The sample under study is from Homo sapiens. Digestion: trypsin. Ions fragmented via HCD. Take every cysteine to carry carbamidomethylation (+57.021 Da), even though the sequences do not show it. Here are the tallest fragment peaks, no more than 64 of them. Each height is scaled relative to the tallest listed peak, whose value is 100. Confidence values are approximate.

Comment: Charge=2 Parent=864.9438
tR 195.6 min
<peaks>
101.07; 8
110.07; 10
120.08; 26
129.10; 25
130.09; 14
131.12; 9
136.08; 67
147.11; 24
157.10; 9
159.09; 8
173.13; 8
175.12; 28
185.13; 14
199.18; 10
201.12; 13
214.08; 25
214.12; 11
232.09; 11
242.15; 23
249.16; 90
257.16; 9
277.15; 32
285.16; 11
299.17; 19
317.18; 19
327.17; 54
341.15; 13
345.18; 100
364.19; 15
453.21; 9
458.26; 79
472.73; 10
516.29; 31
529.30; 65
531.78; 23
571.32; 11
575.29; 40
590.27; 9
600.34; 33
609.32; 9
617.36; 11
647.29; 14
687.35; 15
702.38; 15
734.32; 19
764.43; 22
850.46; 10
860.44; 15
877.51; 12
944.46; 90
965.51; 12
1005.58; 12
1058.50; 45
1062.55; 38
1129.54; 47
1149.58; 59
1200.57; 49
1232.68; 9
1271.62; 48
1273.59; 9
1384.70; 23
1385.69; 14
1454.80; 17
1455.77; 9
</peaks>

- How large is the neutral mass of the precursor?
  Subtract 1.00728 from the m/z and multiply the result by 2: 1727.873 Da.

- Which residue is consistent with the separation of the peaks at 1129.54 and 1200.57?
  The step is 71.03; alanine (A) has residue mass 71.04 and matches it.

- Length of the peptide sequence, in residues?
  A total of 16 residues.

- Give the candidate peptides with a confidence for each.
  [Carbamyl]-TSILAAANPISGHYDR, probability 99%

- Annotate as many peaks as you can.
  110.07 immonium H
136.08 immonium Y
173.13 internal SI-CO
175.12 y1
185.13 internal LA
201.12 internal SI
214.08 b2-H2O
214.12 internal AAA
232.09 b2
317.18 a3
327.17 b3-H2O
345.18 b3
453.21 y3
458.26 b4
472.73 y8++
529.30 b5
590.27 y4
600.34 b6
647.29 y5
734.32 y6
944.46 y8
1058.50 y9
1129.54 y10
1200.57 y11
1271.62 y12
1384.70 y13

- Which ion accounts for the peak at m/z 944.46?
  Ion y8 is the peak at m/z 944.46: the last 8 residues (PISGHYDR), charge 1+.